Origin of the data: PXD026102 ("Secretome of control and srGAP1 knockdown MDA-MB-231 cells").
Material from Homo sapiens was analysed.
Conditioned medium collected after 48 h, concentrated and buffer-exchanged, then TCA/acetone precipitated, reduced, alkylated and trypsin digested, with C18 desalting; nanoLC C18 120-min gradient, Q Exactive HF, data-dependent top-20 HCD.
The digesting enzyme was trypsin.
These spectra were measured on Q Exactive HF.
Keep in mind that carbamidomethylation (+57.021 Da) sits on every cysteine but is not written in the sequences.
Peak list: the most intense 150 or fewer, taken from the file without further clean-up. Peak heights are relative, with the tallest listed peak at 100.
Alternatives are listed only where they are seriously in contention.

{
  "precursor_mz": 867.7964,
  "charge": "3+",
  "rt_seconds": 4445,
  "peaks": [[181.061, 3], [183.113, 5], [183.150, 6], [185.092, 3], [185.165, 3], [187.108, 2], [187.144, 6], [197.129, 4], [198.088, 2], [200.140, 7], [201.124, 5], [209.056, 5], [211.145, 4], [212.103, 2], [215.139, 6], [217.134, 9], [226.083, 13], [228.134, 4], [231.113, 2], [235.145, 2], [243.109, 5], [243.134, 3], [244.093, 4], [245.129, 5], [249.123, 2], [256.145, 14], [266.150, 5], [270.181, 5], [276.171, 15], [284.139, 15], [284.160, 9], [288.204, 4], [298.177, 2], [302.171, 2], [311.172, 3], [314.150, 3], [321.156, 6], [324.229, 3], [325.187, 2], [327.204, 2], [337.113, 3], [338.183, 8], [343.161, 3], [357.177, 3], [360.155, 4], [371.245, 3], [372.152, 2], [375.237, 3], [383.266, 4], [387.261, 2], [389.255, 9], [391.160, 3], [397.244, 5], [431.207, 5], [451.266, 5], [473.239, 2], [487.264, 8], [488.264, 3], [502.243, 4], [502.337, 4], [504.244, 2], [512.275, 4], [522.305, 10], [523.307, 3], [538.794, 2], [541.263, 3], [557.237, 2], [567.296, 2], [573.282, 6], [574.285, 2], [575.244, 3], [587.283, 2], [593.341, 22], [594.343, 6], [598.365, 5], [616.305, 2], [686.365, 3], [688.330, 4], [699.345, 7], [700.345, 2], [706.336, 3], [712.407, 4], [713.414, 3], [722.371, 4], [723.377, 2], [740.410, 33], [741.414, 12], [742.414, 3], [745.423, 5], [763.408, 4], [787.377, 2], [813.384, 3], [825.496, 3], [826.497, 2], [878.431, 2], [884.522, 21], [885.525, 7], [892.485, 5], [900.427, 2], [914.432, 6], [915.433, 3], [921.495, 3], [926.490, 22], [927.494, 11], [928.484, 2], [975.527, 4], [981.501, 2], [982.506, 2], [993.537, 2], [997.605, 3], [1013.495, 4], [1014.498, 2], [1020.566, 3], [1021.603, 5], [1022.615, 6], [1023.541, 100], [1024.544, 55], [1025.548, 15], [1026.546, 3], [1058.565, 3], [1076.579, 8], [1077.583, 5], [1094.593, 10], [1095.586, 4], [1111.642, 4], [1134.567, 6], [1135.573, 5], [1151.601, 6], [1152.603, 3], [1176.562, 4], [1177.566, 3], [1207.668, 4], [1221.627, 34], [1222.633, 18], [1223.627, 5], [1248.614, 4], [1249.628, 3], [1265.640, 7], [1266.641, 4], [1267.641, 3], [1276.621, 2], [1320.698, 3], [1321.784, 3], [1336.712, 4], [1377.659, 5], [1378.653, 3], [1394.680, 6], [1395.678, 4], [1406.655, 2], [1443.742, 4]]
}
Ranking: {"FKIIGGEFTTIENQPWFAAIYR": 0.90}
Elemental formula: C125H181N29O32; Cleavages seen: 17 of 21; Order not fixed by the main ion series: F1-K2, G5-E7, Y21-R22
Fragment matches:
* 187.14 = internal TI-CO
* 197.13 = internal TI-H2O
* 215.14 = internal TI
* 226.08 = internal EN-H2O
* 228.13 = internal IGG
* 231.11 = internal FT-H2O
* 243.11 = internal NQ
* 243.13 = internal IE
* 244.09 = internal EN
* 249.12 = internal FT
* 256.15 = internal PW-CO
* 276.17 = b2
* 284.14 = internal PW
* 321.16 = y2-NH3
* 338.18 = y2
* 357.18 = internal IEN
* 371.25 = b3-H2O
* 372.15 = internal ENQ
* 389.26 = b3
* 391.16 = internal GGEF
* 431.21 = internal PWF
* 451.27 = y3
* 502.24 = internal PWFA
* 502.34 = b4
* 512.28 = y8^2
* 522.31 = y4
* 523.31 = y4 M+1
* 538.79 = b10-H2O^2
* 573.28 = internal PWFAA
* 574.29 = internal PWFAA M+1
* 593.34 = y5
* 594.34 = y5 M+1
* 598.37 = b6-H2O
* 686.37 = internal PWFAAI
* 740.41 = y6
* 741.41 = y6 M+1
* 742.41 = y6 M+2
* 745.42 = b7
* 892.49 = b8
* 926.49 = y7
* 927.49 = y7 M+1
* 975.53 = b9-H2O
* 993.54 = b9
* 1013.50 = y17-NH3^2
* 1023.54 = y8
* 1024.54 = y8 M+1
* 1025.55 = y8 M+2
* 1026.55 = y8 M+3
* 1076.58 = b10-H2O
* 1077.58 = b10-H2O M+1
* 1094.59 = b10
* 1134.57 = y9-NH3
* 1135.57 = y9-NH3 M+1
* 1151.60 = y9
* 1152.60 = y9 M+1
* 1207.67 = b11
* 1248.61 = y10-NH3
* 1249.63 = y10-NH3 M+1
* 1265.64 = y10
* 1266.64 = y10 M+1
* 1267.64 = y10 M+2
* 1336.71 = b12
* 1377.66 = y11-NH3
* 1378.65 = y11-NH3 M+1
* 1394.68 = y11
* 1395.68 = y11 M+1
Probably mixed in: FFKPAMPFDLMVYVTNPDGSPAR [z=3] - y5 487.26, y7 699.35, b6 722.37, y8 813.38, y9 914.43, y11 1176.56